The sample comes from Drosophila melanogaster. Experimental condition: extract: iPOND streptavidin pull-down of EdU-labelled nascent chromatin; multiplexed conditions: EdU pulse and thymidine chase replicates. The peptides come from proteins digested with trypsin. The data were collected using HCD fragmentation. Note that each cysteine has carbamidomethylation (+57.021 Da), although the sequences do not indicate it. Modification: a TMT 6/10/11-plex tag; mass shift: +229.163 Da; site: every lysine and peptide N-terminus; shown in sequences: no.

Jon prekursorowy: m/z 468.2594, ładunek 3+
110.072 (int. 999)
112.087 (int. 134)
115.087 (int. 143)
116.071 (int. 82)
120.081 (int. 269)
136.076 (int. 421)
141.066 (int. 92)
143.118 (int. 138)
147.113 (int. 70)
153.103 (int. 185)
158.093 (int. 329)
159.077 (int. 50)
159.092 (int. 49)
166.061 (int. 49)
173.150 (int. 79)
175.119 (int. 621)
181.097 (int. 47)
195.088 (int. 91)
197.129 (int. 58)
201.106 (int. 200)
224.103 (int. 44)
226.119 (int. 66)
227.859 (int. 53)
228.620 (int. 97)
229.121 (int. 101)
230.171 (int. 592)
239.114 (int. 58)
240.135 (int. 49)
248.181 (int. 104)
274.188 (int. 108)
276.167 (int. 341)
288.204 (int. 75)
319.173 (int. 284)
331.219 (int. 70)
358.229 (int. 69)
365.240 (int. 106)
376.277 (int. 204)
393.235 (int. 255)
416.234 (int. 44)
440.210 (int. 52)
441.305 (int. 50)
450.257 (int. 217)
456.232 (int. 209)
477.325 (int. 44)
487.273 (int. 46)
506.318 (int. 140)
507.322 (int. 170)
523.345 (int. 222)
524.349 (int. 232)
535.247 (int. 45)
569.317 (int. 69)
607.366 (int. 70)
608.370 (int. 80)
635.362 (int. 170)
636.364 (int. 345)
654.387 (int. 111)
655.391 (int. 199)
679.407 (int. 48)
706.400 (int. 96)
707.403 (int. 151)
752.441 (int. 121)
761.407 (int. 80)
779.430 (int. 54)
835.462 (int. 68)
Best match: YLEAQIHGSR (99%)
Molecular formula: C59[13C]4H100N17[15N]O18 | Calculated monoisotopic mass: 1401.7568 Da | Error: -0.3 ppm | Explained intensity: 46% | Cleavages seen: 8 of 9 | Protein match: Cytokine-like nuclear factor N-PAC (Ndf, Q8T079) | Organism: Drosophila melanogaster | Precursor neutral mass: 1401.756 Da
Fragment assignments: 110.07 = imm H, 112.09 = imm R-NH3, 136.08 = imm Y, 158.09 = y1-NH3, 175.12 = y1, 228.62 = y4++, 230.17 = tag ion, 319.17 = y3, 365.24 = a1, 393.24 = b1, 456.23 = y4, 506.32 = b2, 569.32 = y5, 607.37 = a3, 635.36 = b3, 706.40 = b4